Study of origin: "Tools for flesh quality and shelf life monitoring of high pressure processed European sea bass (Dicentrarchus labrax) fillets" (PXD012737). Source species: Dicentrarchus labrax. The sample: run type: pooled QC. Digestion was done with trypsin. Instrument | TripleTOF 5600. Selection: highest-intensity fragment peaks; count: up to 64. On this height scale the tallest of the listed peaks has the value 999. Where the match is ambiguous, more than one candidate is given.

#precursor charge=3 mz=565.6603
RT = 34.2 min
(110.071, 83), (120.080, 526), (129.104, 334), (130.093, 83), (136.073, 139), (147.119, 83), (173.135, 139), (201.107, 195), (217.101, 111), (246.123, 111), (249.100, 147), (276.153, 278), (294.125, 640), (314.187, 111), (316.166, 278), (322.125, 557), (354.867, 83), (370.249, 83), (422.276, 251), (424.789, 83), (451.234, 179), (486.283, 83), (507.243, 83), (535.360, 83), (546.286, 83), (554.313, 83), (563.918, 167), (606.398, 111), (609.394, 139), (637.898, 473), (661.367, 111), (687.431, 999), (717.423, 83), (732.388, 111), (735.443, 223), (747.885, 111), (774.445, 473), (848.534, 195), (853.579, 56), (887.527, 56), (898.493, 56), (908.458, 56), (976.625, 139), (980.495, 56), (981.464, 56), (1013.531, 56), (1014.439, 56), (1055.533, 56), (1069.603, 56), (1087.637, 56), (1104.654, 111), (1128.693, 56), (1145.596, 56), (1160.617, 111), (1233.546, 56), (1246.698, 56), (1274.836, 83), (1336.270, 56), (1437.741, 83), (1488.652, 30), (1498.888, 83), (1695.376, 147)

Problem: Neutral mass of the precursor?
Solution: First m/z − 1.00728, then × 3: 1693.959 Da.

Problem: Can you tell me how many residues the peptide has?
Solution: 14 residues long.

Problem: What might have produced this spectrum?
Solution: FC(pam)VGLQKIEAIFKK, 99%

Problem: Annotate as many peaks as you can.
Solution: y(3) 422.276, y(4) 535.360, y(5) 606.398, y(6) 735.443, y(7) 848.534, y(8) 976.625, y(10)^2 609.394, y(11)^2 637.898, y(12)^2 687.431, y(13)^2 774.445, b(2) 322.125, b(10) 1160.617, y(1)-H2O 129.104, y(6)-H2O 717.423, y(9)-NH3 1087.637, a(2) 294.125, int. LQK 370.249, imm(F) 120.080

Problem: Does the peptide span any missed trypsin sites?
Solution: The chain stayed uncut after K7 and K13, which makes 2.

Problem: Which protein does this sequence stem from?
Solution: creatine kinase (ckma, A0A8C4GJ74), residues 253 to 266.